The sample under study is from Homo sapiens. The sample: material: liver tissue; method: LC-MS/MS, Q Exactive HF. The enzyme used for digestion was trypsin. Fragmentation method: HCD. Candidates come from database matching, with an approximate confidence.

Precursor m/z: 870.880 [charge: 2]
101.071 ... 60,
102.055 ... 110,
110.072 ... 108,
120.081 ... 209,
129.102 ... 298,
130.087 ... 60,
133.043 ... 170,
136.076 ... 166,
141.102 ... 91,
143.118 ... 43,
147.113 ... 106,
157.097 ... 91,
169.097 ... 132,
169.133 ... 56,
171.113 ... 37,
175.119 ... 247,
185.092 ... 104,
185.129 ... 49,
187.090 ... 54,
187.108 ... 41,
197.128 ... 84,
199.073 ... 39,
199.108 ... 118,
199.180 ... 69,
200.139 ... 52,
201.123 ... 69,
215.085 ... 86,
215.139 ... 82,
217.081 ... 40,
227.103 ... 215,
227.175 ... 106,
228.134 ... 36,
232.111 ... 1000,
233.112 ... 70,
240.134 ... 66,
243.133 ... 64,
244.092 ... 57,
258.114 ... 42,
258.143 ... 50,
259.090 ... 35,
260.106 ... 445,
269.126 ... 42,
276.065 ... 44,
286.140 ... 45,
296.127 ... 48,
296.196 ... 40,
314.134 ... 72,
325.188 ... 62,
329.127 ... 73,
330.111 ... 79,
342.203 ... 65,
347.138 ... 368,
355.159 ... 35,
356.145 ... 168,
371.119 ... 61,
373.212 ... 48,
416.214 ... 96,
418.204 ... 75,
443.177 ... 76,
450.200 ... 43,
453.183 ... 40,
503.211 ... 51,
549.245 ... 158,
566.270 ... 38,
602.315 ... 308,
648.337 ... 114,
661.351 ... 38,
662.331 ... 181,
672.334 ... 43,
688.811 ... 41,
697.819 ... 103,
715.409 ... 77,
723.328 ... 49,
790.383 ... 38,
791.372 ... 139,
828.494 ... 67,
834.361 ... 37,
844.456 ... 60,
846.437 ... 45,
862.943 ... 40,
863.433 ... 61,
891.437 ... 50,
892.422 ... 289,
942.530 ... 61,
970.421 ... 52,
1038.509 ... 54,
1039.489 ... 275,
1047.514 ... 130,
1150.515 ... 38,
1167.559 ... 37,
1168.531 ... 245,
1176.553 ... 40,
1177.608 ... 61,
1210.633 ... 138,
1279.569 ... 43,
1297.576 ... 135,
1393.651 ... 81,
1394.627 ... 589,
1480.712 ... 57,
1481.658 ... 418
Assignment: C(+57.02)VSPEEFTEIMNQ(+0.98)R
Reliability: 85%
Next best: C(+57.02)VSPEEFTEIMN(+0.98)QR (15%)
Mods: carbamidomethylation on C1 and deamidation on Q13
Theoretical neutral mass: 1739.7495 Da
Share of listed intensity explained: 60%
Cleavages seen: 11 of 13
Species: Homo sapiens
Measured neutral mass: 1739.745 Da
Order taken from the database: C1-V2, N12-Q13
Peak identities (top candidate):
* 175.119 = y1+ +R
* 418.204 = y3+ +NQ(+0.98)
* 549.245 = y4+ +M
* 662.331 = y5+ +I
* 791.372 = y6+ +E
* 892.422 = y7+ +T
* 1039.489 = y8+ +F
* 1168.531 = y9+ +E
* 1297.576 = y10+ +E
* 1394.627 = y11+ +P
* 697.819 = y11++
* 1481.658 = y12+ +S
* 260.106 = b2+ +C(+57.02)V
* 347.138 = b3+ +S
* 1150.515 = y9-H2O+
* 1279.569 = y10-H2O+
* 688.811 = y11-H2O++
* 329.127 = b3-H2O+
* 133.043 = a1+
* 232.111 = a2+
* 157.097 = SP-CO internal
* 169.097 = VS-H2O internal
* 185.092 = SP internal
* 187.108 = VS internal
* 199.108 = PE-CO internal
* 215.139 = EI-CO internal
* 227.103 = PE internal
* 243.133 = EI internal
* 244.092 = NQ(+0.98) internal
* 259.090 = EE internal
* 296.127 = SPE-H2O internal
* 314.134 = SPE internal
* 356.145 = PEE internal
* 443.177 = SPEE internal
* 503.211 = PEEF internal
* 102.055 = Imm-E
* 120.081 = Imm-F